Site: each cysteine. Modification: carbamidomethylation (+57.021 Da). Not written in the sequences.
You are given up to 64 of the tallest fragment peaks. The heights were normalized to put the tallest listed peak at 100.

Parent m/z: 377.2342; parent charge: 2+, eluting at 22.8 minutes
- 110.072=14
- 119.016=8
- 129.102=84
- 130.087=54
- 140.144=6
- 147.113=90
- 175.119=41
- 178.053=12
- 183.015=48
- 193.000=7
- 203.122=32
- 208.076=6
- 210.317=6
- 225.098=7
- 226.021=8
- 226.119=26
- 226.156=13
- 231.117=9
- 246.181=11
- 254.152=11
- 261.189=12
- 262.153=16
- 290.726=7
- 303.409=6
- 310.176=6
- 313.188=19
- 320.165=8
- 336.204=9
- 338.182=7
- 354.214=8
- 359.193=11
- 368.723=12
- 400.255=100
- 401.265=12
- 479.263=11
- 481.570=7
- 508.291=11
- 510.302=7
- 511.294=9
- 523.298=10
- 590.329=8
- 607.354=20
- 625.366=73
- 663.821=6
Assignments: {"y1-H2O+": 129.10, "y1-NH3+": 130.09, "y1+": 147.11, "internal PQ": 226.12, "b2+": 226.16, "y2+": 246.18, "internal PGV": 254.15, "y6++": 313.19, "b3-H2O+": 336.20, "b3+": 354.21, "precursor-NH3++": 368.72, "y4+": 400.26, "internal PQPGV": 479.26, "b5+": 508.29, "y5-NH3+": 511.29, "b6-NH3+": 590.33, "b6+": 607.35, "y6+": 625.37}
Likeliest peptide: KPQPGVK
P(correct): 99%
Molecular formula: C34H60N10O9
Calculated mass: 752.4545 Da
Error: -0.8 ppm
Cleavages seen: 5 of 6
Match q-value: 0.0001

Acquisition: Proteolysis was carried out with trypsin. Instrument: Q Exactive; fragmentation: HCD.